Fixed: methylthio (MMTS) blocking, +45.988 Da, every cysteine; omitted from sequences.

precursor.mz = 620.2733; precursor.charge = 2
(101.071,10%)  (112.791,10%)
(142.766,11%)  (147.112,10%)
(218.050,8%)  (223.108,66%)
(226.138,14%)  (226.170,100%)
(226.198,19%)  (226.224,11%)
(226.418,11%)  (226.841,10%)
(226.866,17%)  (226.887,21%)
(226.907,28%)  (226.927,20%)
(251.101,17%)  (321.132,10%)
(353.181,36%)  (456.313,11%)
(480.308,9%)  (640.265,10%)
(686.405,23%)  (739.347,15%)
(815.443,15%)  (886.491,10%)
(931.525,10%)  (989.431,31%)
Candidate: SYSYVCGISSK (0.90)
Modifications: only the fixed ones | Theoretical neutral mass: 1238.5311 Da | Mass error: +0.7 ppm | Bond coverage: 3 of 10 | Protein match: GMP synthase [glutamine-hydrolyzing] (GMPS, P49915) | Location: 525-535 | Organism: Homo sapiens
Fragment matches:
(101.071,10%)[unknown]  (112.791,10%)[unknown]
(142.766,11%)[unknown]  (147.112,10%)[y1]
(218.050,8%)[unknown]  (223.108,66%)[a2]
(226.138,14%)[unknown]  (226.170,100%)[unknown]
(226.198,19%)[unknown]  (226.224,11%)[unknown]
(226.418,11%)[unknown]  (226.841,10%)[unknown]
(226.866,17%)[unknown]  (226.887,21%)[unknown]
(226.907,28%)[unknown]  (226.927,20%)[unknown]
(251.101,17%)[b2]  (321.132,10%)[unknown]
(353.181,36%)[unknown]  (456.313,11%)[unknown]
(480.308,9%)[unknown]  (640.265,10%)[unknown]
(686.405,23%)[unknown]  (739.347,15%)[y7]
(815.443,15%)[unknown]  (886.491,10%)[unknown]
(931.525,10%)[unknown]  (989.431,31%)[y9]

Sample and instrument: Sampled organism(s): Homo sapiens. Conditions of this sample: strain: HEK293T; material: whole-cell lysate; extract: none (whole-cell digest); pool: Control-PEROXO and HA-PEROXO cells combined, high pH fractionated. Enzyme used for proteolysis: trypsin. Mass spectrometer used: Q Exactive HF-X.